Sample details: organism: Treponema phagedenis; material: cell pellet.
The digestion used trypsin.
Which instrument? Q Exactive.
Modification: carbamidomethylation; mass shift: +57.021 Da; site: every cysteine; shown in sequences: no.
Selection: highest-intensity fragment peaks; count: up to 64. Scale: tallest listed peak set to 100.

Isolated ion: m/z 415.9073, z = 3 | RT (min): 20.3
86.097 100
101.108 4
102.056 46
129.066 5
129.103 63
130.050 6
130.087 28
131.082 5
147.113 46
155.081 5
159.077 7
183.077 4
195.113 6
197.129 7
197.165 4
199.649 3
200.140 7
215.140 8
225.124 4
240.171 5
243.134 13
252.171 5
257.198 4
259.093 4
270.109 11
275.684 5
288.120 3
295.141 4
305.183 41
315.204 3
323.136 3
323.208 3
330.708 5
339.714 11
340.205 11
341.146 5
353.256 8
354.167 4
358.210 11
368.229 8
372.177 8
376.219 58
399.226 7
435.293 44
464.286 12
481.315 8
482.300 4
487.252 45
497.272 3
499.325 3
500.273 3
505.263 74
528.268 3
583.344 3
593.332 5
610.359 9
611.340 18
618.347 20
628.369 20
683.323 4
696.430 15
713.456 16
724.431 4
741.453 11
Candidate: KKIEELEASAK [99%]
Calculated monoisotopic mass: 1244.6976 Da | Bonds covered: 7 of 10 | Protein: Aspartate--tRNA ligase (aspS, A0A0B7GXJ0) | Stretches of unproven order: I3-E4, S9-A10
Interpreted peaks:
86.097 100 Imm-L/I
101.108 4 a(1)+
102.056 46 Imm-E
129.066 5 unassigned
129.103 63 b(2)++
130.050 6 unassigned
130.087 28 y(1)-NH3+
131.082 5 int. AS-CO
147.113 46 y(1)+
155.081 5 unassigned
159.077 7 int. AS
183.077 4 unassigned
195.113 6 unassigned
197.129 7 unassigned
197.165 4 unassigned
199.649 3 unassigned
200.140 7 y(2)-H2O+
215.140 8 int. IE-CO
225.124 4 int. IE-H2O
240.171 5 b(2)-NH3+
243.134 13 int. IE
252.171 5 unassigned
257.198 4 b(2)+
259.093 4 int. EE
270.109 11 int. EAS-H2O
275.684 5 unassigned
288.120 3 int. EAS
295.141 4 unassigned
305.183 41 y(3)+
315.204 3 unassigned
323.136 3 unassigned
323.208 3 unassigned
330.708 5 unassigned
339.714 11 unassigned
340.205 11 unassigned
341.146 5 unassigned
353.256 8 b(3)-NH3+
354.167 4 int. IEE-H2O
358.210 11 y(4)-H2O+
368.229 8 unassigned
372.177 8 int. IEE
376.219 58 y(4)+
399.226 7 unassigned
435.293 44 unassigned
464.286 12 unassigned
481.315 8 b(4)-H2O+
482.300 4 b(4)-NH3+
487.252 45 y(5)-H2O+
497.272 3 unassigned
499.325 3 b(4)+
500.273 3 int. KIEE
505.263 74 y(5)+
528.268 3 unassigned
583.344 3 unassigned
593.332 5 unassigned
610.359 9 b(5)-H2O+
611.340 18 b(5)-NH3+
618.347 20 y(6)+
628.369 20 b(5)+
683.323 4 unassigned
696.430 15 unassigned
713.456 16 a(6)+
724.431 4 b(6)-NH3+
741.453 11 b(6)+